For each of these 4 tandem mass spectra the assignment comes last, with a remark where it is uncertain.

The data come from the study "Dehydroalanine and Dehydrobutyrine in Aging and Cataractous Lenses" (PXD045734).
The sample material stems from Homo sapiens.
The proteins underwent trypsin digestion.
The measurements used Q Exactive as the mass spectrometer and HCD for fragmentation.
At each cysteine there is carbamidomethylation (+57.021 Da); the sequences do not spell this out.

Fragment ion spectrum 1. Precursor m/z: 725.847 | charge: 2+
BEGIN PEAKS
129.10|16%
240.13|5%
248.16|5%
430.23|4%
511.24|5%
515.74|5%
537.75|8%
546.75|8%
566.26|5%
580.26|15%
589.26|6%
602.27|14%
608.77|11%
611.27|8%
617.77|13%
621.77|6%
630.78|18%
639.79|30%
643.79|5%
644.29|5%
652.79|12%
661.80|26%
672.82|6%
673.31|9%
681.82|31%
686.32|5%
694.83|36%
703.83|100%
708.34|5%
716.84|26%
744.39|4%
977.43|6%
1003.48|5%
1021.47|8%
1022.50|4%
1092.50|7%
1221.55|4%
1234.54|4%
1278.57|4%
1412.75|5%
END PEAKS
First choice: KTEAPAAPAAQETK with a calcium ion in place of two protons (+37.947 Da) (unlocalised) [40%]
What each peak is: 248.16 is y2, 1021.47 is y10, 511.24 is y10++, 1092.50 is y11, 546.75 is y11++, 1221.55 is y12, 611.27 is y12++, 661.80 is y13++, 430.23 is b4, 602.27 is b12++, 652.79 is b13++, 129.10 is y1-H2O, 537.75 is y11-H2O++, 643.79 is b13-H2O++, 644.29 is b13-NH3++, 716.84 is p-H2O++, 240.13 is int(APA)

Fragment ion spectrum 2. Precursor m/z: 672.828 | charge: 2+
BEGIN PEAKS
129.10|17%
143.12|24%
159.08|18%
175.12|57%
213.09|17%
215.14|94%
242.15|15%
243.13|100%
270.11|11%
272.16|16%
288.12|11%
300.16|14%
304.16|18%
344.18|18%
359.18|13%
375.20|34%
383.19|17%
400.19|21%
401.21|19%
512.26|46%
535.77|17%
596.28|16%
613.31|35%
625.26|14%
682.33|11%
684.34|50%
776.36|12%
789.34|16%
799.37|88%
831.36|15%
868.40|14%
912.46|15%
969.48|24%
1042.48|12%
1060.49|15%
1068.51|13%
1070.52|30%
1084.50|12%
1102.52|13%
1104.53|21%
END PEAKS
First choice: none found

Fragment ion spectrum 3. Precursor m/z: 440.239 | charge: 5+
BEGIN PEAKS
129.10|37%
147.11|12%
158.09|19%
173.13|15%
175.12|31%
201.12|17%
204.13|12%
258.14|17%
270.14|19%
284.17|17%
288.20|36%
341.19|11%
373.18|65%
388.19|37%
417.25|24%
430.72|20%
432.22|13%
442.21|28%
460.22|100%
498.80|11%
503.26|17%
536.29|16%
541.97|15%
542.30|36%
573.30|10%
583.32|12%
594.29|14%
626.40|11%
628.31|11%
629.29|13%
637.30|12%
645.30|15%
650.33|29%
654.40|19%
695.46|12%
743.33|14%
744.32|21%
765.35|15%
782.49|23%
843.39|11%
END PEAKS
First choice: RTDSLSSLRPIKVDSQ[+0.9840]EHK [40%]
What each peak is: 147.11 is y1, 284.17 is y2, 629.29 is y5, 744.32 is y6, 843.39 is y7, 542.30 is y14+++, 373.18 is b3, 460.22 is b4, 573.30 is b5, 129.10 is y1-H2O, 442.21 is b4-H2O, 432.22 is a4

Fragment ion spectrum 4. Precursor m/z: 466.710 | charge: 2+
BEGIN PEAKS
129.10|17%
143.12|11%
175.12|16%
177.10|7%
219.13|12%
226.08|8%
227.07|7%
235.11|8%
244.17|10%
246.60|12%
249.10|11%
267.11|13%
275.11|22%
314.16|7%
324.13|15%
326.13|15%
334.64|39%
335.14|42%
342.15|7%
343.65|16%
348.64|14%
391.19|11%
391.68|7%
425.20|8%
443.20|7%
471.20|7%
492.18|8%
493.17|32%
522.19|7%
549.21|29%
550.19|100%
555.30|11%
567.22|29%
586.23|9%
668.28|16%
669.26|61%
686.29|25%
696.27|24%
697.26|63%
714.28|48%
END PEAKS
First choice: QDEHGFIS [45%]
What each peak is: 219.13 is y2, 567.22 is b5, 714.28 is b6, 226.08 is b2-H2O, 227.07 is b2-NH3, 492.18 is b4-H2O, 493.17 is b4-NH3, 246.60 is b4-H2O++, 549.21 is b5-H2O, 550.19 is b5-NH3, 275.11 is b5-H2O++, 696.27 is b6-H2O, 697.26 is b6-NH3, 348.64 is b6-H2O++, 686.29 is a6, 249.10 is int(EH-H2O), 267.11 is int(EH), 324.13 is int(EHG), 342.15 is int(HGF), 471.20 is int(EHGF)